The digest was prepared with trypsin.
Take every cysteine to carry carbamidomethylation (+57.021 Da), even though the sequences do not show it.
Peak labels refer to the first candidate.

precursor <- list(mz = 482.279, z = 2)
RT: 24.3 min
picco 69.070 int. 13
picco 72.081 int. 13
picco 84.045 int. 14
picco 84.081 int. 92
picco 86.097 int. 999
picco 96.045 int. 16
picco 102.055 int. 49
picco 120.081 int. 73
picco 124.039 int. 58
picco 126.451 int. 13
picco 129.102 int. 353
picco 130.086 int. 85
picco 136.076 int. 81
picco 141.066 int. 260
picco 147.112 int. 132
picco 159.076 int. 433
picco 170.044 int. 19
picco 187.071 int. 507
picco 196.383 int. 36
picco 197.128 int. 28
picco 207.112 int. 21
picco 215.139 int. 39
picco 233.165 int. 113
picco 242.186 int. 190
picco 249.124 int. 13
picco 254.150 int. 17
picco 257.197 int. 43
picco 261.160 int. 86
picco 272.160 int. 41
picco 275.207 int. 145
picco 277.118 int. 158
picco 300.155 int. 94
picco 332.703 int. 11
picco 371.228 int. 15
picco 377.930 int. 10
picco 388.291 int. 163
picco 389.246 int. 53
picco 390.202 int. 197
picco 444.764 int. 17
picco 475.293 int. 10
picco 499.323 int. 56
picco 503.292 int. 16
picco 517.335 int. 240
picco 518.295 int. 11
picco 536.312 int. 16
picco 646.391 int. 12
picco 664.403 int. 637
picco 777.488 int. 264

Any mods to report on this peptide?
None to report.

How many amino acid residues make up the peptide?
Residues: 8.

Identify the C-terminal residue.
It is lysine (K).

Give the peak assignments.
* 147.112 = y1+
* 275.207 = y2+
* 388.291 = y3+
* 517.335 = y4+
* 664.403 = y5+
* 332.703 = y5++
* 777.488 = y6+
* 389.246 = y6++
* 187.071 = b2+
* 300.155 = b3+
* 129.102 = y1-H2O+
* 130.086 = y1-NH3+
* 257.197 = y2-H2O+
* 499.323 = y4-H2O+
* 646.391 = y5-H2O+
* 444.764 = y7-H2O++
* 159.076 = a2+
* 272.160 = a3+
* 233.165 = int. IF-CO
* 242.186 = int. LK
* 249.124 = int. FE-CO
* 261.160 = int. IF
* 277.118 = int. FE
* 371.228 = int. ELK
* 390.202 = int. EIF
* 518.295 = int. FELK
* 84.045 = Imm-E-H2O
* 84.081 = Imm-K-NH3
* 86.097 = Imm-L/I
* 102.055 = Imm-E
* 120.081 = Imm-F

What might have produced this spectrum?
GEIFELKK (confident)

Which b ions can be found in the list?
b2 and b3.